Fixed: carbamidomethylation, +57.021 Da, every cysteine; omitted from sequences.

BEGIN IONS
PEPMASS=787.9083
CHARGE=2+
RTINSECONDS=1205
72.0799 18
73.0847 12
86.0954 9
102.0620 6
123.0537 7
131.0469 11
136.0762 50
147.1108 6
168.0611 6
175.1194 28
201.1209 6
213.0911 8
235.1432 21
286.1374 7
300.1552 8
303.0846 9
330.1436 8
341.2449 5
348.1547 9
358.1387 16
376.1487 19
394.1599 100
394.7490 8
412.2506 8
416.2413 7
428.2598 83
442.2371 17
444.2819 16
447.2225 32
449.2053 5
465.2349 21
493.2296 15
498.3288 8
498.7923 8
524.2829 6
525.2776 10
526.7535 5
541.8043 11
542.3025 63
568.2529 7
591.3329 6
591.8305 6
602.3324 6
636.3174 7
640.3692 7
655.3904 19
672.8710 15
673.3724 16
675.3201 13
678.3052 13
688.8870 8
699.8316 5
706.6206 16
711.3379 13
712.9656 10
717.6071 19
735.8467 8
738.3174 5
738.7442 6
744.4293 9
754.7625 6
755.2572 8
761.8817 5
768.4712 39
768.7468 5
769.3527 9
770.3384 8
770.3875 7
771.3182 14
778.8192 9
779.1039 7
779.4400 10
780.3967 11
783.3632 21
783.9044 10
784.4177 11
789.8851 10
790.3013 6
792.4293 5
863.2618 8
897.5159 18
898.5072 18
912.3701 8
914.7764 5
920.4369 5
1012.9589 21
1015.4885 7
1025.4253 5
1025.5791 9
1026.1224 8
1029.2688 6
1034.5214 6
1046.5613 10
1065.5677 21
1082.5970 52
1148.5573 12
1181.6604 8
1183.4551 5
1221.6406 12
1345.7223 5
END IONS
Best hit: ETYVGQELINPGVR, probability 99%
Formula: C69H111N19O23; Bond coverage: 10 of 13; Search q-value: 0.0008; Neutral mass: 1573.802 Da
Ion assignments:
- 175.1194: y1
- 428.2598: y4
- 542.3025: y5
- 655.3904: y6
- 768.4712: y7
- 897.5159: y8
- 1025.5791: y9
- 1082.5970: y10
- 541.8043: y10^2+
- 1181.6604: y11
- 591.3329: y11^2+
- 672.8710: y12^2+
- 394.1599: b3
- 493.2296: b4
- 678.3052: b6
- 920.4369: b8
- 525.2776: y5-NH3
- 1065.5677: y10-NH3
- 213.0911: b2-H2O
- 376.1487: b3-H2O
- 465.2349: a4
- 72.0799: imm. V
- 86.0954: imm. L/I
- 136.0762: imm. Y
- 591.8305: y11^2+ 13C
- 673.3724: y12^2+ 13C

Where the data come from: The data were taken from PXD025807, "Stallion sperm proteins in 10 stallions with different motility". The sample was prepared from Equus caballus. Experimental condition: material: spermatozoa; method: reversed-phase UHPLC, positive ESI, Q-TOF, auto MS/MS, label-free. Digest: trypsin. Peptide fragmentation: CID.